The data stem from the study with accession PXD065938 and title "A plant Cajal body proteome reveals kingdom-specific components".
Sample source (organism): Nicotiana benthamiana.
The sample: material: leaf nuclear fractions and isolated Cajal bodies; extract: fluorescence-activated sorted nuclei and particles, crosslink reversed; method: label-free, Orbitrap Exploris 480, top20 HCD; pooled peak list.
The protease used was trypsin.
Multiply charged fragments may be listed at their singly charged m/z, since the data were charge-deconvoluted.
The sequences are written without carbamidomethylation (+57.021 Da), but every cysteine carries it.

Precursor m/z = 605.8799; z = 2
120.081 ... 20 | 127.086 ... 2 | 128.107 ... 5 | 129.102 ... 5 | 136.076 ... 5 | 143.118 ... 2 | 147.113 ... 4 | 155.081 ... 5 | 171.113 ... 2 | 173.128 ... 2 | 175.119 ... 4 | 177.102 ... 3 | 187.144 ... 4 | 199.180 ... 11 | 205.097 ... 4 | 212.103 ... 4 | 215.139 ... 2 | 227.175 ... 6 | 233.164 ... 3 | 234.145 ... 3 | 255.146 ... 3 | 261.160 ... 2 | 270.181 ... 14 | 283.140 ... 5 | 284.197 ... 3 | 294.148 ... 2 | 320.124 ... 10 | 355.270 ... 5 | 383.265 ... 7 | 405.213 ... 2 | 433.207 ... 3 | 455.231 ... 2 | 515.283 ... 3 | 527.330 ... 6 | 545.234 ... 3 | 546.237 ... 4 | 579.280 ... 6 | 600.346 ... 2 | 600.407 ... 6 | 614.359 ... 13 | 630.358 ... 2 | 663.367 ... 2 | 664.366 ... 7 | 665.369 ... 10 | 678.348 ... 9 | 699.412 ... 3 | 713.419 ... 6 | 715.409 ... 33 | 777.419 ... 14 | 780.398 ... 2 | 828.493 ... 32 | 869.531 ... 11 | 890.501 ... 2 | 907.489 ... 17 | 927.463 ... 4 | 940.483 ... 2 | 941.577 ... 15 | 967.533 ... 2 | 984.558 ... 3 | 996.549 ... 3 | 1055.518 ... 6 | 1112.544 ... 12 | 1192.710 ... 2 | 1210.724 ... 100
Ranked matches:
  VGIIITSPALAR: 99%
Modifications: none | Chemical formula: C55H99N15O15 | Bonds covered: 6 of 11
Peaks accounted for:
* 175.119 = y1 +R
* 527.330 = y5
* 614.359 = y6 +S
* 715.409 = y7 +T
* 828.493 = y8 +I
* 941.577 = y9 +I
* 270.181 = b3 +VGI
* 383.265 = b4 +I
* 129.102 = a2
* 355.270 = a4
* 284.197 = internal-GII